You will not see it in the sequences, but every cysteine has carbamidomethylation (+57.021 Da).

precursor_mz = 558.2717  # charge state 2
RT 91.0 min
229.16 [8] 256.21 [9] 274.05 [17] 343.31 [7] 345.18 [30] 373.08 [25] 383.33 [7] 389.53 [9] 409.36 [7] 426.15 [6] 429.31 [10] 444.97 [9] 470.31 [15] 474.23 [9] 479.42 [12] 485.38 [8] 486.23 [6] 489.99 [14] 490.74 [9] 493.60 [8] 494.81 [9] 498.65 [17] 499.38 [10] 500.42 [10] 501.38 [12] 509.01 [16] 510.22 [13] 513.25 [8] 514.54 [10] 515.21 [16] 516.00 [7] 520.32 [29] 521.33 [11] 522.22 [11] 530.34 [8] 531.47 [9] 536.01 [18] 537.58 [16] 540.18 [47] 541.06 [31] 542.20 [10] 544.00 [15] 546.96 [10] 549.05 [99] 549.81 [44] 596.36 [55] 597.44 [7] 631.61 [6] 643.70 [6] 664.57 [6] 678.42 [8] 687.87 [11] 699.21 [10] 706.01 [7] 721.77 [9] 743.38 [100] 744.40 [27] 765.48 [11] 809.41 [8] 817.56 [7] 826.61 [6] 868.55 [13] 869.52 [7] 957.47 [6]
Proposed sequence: ASDVFSTNFK (0.99)
Formula: C50H74N12O17 | Theoretical neutral mass: 1114.5295 Da | Explained intensity: 43% | Cleavages seen: 5 of 9 | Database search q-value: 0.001 | Precursor neutral mass: 1114.529 Da | Order taken from the database: A1-S2, T7-K10
Identified fragments: b(3)-H2O 256.21 | b(3) 274.05 | a(4) 345.18 | b(4) 373.08 | y(8)++ 479.42 | y(4) 509.01 | b(5) 520.32 | b(5) M+1 521.33 | precursor-H2O++ 549.05 | y(5) 596.36 | y(5) M+1 597.44 | y(6) 743.38 | y(6) M+1 744.40 | y(8) 957.47

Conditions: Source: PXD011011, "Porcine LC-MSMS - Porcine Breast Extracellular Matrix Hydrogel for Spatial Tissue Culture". Origin (species): Sus scrofa domesticus. Experimental condition: material: decellularized breast fatty tissue extracellular matrix. The protease used was trypsin. Instrument for these spectra: LTQ Orbitrap Elite. Fragment masses are of low resolution, good to about 0.5 m/z.